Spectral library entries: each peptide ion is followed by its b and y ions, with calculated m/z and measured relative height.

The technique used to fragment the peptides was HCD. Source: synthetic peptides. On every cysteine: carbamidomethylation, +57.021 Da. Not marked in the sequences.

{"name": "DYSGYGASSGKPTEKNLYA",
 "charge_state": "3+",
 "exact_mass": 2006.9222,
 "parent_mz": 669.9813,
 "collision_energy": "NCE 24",
 "mz": [935.483, 878.413, 865.423, 821.907, 793.396, 714.273, 711.865, 683.354, 647.836, 604.320, 586.214, 468.245, 423.151, 366.130, 279.098, 253.118],
 "h": [0.06, 0.02, 1.00, 0.35, 0.14, 0.01, 0.33, 0.06, 0.07, 0.03, 0.03, 0.02, 0.02, 0.07, 0.25, 0.03],
 "ion": ["y8", "b17^2", "y17^2", "y16^2", "y15^2", "b7", "y14^2", "y13^2", "y12^2", "y11^2", "b5", "y8^2", "b4", "b3", "b2", "y2"]}

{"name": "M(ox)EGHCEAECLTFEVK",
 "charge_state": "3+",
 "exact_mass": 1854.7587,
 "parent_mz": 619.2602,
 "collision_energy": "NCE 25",
 "mz": [1120.349, 1096.534, 1025.497, 960.319, 896.455, 854.869, 831.276, 790.348, 760.239, 736.424, 667.744, 623.340, 617.220, 560.678, 522.292, 480.663, 448.731, 416.142, 380.623, 368.716, 246.181, 147.113],
 "h": [0.23, 0.08, 0.30, 0.44, 0.71, 0.05, 0.25, 0.24, 0.17, 0.60, 0.19, 1.00, 0.08, 0.39, 0.32, 0.42, 0.15, 0.26, 0.24, 0.05, 0.22, 0.16],
 "ion": ["b9", "y9", "y8", "b8", "y7", "y14^2", "b7", "y13^2", "b6", "y6", "b11^2", "y5", "b10^2", "b9^2", "y4", "b8^2", "y7^2", "b7^2", "b6^2", "y6^2", "y2", "y1"]}

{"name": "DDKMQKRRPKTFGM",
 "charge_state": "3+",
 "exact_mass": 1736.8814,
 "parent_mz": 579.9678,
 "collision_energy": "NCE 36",
 "mz": [836.445, 811.935, 794.922, 766.412, 754.421, 692.878, 690.374, 642.354, 624.853, 560.824, 529.780, 496.777, 490.197, 455.196, 359.156, 354.148, 231.061, 207.080, 150.058],
 "h": [0.02, 0.15, 0.44, 0.19, 0.53, 0.04, 1.00, 0.07, 0.30, 0.09, 0.08, 0.04, 0.03, 0.01, 0.03, 0.06, 0.10, 0.42, 0.78],
 "ion": ["y7", "y13^2", "b13^2", "b12^2", "y12^2", "b11^2", "y11^2", "b10^2", "y10^2", "y9^2", "b8^2", "y8^2", "b4", "y4", "b3", "y3", "b2", "y2", "y1"]}

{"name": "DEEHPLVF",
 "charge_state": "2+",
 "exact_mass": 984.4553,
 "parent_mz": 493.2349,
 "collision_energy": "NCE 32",
 "mz": [820.384, 741.393, 721.315, 612.350, 608.231, 511.178, 475.292, 374.119, 361.161, 304.619, 265.155, 245.077, 166.086],
 "h": [0.31, 0.02, 0.78, 0.01, 0.20, 0.58, 0.05, 0.01, 0.02, 0.01, 0.10, 0.09, 1.00],
 "ion": ["b7", "y6", "b6", "y5", "b5", "b4", "y4", "b3", "b6^2", "b5^2", "y2", "b2", "y1"]}

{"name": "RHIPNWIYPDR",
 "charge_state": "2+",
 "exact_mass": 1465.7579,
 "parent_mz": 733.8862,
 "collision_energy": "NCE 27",
 "mz": [1310.664, 1292.653, 1173.605, 1080.574, 1060.521, 917.510, 655.836, 550.262, 407.251, 387.199, 175.119],
 "h": [0.39, 0.81, 0.10, 0.25, 0.35, 0.14, 0.07, 0.10, 0.12, 0.07, 1.00],
 "ion": ["y10", "b10", "y9", "b8", "y8", "b7", "y10^2", "y4", "b3", "y3", "y1"]}